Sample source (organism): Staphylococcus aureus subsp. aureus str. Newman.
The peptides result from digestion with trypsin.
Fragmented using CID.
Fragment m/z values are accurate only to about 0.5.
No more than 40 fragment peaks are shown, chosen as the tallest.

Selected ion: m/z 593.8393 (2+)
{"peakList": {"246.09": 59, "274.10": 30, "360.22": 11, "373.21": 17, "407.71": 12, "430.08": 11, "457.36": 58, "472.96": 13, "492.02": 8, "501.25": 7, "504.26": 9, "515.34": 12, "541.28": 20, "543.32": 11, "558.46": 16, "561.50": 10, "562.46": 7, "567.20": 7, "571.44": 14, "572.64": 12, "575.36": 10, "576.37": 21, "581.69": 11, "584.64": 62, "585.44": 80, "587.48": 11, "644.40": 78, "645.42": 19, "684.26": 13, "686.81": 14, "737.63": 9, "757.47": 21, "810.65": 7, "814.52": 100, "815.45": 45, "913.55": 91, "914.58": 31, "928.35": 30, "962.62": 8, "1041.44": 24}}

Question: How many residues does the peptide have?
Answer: The peptide has 11 residues.

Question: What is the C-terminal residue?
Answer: The residue is arginine (R).

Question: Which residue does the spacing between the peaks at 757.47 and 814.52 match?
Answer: A residue mass of 57.02, that of glycine (G), matches the observed gap of 57.05.

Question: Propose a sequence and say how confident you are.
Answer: C[Carbamidomethyl]IVGLGNIGKR
Chance of being right: 0.99

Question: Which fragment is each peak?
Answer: {"246.09": "a2", "274.10": "b2", "360.22": "y3", "373.21": "b3", "407.71": "y8^2", "430.08": "b4", "457.36": "y9^2", "515.34": "a5", "543.32": "b5", "584.64": "prec-H2O^2", "587.48": "y5", "644.40": "y6", "645.42": "y6 isotope", "757.47": "y7", "814.52": "y8", "815.45": "y8 isotope", "913.55": "y9", "914.58": "y9 isotope"}